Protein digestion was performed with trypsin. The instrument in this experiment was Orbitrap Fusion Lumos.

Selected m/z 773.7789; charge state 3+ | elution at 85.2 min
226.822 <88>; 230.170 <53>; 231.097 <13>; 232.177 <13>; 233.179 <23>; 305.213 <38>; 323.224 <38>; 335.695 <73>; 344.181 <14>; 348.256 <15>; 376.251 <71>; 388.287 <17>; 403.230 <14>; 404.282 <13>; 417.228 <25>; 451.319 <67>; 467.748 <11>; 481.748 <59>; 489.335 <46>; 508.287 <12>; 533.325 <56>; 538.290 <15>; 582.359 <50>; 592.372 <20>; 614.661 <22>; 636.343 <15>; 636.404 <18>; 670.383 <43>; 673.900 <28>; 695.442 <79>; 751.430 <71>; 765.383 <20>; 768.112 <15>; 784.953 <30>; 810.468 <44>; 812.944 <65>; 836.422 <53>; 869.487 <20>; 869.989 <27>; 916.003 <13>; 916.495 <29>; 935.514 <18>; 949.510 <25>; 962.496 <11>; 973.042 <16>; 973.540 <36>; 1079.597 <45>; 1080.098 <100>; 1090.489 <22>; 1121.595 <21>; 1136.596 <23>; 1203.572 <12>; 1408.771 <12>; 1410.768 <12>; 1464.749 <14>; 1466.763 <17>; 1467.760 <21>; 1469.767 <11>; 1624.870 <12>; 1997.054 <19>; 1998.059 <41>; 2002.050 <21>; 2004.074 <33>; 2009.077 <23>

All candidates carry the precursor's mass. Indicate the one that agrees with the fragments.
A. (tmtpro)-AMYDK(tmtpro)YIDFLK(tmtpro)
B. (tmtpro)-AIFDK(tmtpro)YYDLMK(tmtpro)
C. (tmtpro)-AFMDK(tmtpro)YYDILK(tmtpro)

B, (tmtpro)-AIFDK(tmtpro)YYDLMK(tmtpro). b and y ion matches: 2 for A, 17 for B and 2 for C.

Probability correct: 99%
Peak assignments:
intact tag	305.213
a1+	348.256
b1+	376.251
y1+	451.319
b2+	489.335
y2+	582.359
b5++	592.372
b3+	636.404
b6++	673.900
y3+	695.442
b4+	751.430
y7++	784.953
y4+	810.468
b8++	812.944
b9++	869.487
b9++ iso1	869.989
y9++	916.003
y5+	973.540
y6+	1136.596
b8+	1624.870